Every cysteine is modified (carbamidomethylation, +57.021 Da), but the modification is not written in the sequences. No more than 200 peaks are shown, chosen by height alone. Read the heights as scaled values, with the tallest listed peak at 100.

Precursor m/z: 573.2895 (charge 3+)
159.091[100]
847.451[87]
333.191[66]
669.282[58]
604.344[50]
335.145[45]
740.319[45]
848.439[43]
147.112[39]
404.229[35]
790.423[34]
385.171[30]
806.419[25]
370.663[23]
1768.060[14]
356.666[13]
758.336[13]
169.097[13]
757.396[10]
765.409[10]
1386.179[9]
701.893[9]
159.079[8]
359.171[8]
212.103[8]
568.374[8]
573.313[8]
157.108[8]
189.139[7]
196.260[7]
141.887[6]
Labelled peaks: 147.112 y_1, 333.191 y_2, 404.229 y_3, 604.344 y_5, 790.423 y_6, 847.451 y_7, 169.097 b_2, 385.171 b_4, 758.336 b_9, 669.282 b_8-H2O, 740.319 b_9-H2O, 159.091 immonium W
Peptide call: PATDGSGTALGWTVAWK
Assignment confidence: almost certain
Other possibilities: none close
Modifications: none | Explained intensity: 68% | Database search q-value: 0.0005 | Protein's organism: Streptomyces avidinii | Precursor neutral mass: 1716.847 Da | Specificity: one end was not made by the enzyme

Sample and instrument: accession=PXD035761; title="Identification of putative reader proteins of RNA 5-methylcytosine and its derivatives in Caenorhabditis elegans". The sample was taken from Caenorhabditis elegans. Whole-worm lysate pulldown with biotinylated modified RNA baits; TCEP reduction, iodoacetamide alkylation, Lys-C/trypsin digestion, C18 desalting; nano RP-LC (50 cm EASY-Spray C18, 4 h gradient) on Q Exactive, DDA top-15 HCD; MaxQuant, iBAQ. Conditions of this sample: material: whole worm lysate, RNA bait pulldown; time: gravid adult; medium: NGM plates with E. coli HB101. Peptides were produced with trypsin as the protease. Spectra were acquired on Q Exactive. The peak lists were processed by MaxQuant, which moves fragments of known charge to their 1+ m/z.